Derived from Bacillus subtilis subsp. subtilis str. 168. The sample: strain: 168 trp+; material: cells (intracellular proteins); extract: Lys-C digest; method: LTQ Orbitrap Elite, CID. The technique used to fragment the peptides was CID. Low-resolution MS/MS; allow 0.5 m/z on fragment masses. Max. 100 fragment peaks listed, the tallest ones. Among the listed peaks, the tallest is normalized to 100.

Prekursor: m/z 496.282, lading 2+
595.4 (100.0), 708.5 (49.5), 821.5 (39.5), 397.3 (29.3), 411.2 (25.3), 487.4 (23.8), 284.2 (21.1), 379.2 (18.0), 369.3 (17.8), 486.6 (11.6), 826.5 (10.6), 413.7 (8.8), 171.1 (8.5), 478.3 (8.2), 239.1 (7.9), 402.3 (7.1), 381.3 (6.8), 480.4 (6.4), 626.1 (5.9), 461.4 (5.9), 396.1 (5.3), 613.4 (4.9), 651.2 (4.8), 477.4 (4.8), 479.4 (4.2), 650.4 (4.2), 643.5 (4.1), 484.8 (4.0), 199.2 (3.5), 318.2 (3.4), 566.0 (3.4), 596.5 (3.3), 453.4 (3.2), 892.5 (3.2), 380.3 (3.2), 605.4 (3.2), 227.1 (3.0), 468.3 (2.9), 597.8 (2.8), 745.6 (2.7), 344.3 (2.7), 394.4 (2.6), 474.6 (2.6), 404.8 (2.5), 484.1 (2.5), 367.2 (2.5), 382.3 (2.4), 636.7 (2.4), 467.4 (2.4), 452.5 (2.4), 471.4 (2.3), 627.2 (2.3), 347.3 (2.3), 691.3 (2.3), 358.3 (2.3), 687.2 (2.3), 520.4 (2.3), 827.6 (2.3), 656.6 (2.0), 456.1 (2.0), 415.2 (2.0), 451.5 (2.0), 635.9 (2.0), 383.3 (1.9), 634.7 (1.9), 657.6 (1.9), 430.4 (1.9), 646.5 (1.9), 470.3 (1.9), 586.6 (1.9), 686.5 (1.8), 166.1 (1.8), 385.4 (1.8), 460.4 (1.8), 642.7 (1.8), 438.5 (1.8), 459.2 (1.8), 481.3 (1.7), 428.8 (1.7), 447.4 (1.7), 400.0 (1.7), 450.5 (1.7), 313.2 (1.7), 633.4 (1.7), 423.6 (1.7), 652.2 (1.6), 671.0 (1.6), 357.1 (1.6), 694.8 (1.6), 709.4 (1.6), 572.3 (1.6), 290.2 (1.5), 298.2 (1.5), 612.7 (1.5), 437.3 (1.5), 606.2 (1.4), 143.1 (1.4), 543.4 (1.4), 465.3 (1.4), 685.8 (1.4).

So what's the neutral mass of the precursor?
Neutral mass = 2 × (m/z − 1.00728) = 990.549 Da.

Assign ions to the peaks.
y3 +GRF at 379.2 | y5 +TD at 595.4 | y6 +I at 708.5 | y7 +L at 821.5 | y7²⁺ at 411.2 | y8 +A at 892.5 | b2 +VA at 171.1 | b3 +L at 284.2 | b4 +I at 397.3 | b6 +TD at 613.4 | b8 +GR at 826.5 | b8²⁺ at 413.7 | y6-NH3 at 691.3 | b5-H2O at 480.4 | a4 at 369.3 | precursor-H2O²⁺ at 487.4 | y3+i at 380.3 | b5-H2O+i at 481.3 | y5+i at 596.5 | y6+i at 709.4 | b8+i at 827.6

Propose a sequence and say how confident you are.
VALITDGRF
How sure: firm
Next best: nothing close

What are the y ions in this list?
y3, y5, y6, y7 and y8.